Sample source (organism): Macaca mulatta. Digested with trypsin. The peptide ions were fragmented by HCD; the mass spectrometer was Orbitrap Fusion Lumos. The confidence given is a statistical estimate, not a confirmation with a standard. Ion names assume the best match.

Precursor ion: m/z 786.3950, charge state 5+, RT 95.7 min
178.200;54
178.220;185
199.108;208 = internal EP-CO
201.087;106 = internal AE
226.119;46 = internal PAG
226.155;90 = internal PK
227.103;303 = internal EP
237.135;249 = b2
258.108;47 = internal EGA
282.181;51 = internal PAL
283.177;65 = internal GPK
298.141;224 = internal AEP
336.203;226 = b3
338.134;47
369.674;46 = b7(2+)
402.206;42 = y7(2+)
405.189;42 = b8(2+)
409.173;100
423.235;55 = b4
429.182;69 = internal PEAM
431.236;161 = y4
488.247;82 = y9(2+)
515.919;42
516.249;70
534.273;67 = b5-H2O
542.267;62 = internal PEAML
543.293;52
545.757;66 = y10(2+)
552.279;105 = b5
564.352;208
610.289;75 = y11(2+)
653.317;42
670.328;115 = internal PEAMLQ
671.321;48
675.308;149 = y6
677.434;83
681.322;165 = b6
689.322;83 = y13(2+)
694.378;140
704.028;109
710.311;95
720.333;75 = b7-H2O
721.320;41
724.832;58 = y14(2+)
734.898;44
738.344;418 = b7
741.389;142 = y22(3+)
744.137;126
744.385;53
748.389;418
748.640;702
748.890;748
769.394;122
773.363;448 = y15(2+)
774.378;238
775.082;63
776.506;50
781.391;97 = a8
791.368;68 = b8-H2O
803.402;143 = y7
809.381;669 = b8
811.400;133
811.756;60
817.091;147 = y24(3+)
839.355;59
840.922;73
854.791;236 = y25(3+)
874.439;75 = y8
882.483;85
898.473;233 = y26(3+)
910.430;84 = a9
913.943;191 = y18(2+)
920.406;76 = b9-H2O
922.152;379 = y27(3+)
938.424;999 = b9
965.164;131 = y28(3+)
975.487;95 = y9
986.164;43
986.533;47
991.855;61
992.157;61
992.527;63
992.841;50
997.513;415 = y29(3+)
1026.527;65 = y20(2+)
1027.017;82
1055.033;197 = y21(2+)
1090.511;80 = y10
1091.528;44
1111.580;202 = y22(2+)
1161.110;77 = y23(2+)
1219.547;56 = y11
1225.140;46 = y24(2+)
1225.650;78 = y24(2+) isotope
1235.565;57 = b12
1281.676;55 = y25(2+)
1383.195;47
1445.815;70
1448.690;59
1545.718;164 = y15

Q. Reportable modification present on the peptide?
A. No modification to report.

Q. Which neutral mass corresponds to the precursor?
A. 3926.939 Da = 5 × (m/z − 1.00728).

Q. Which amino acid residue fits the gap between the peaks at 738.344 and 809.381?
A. gap=71.037; residue=alanine (A); residue mass=71.037

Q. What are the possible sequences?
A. VHVSEEGAEPEAMLQVLGPKPALPAGTEDTAKEDAANR, 99%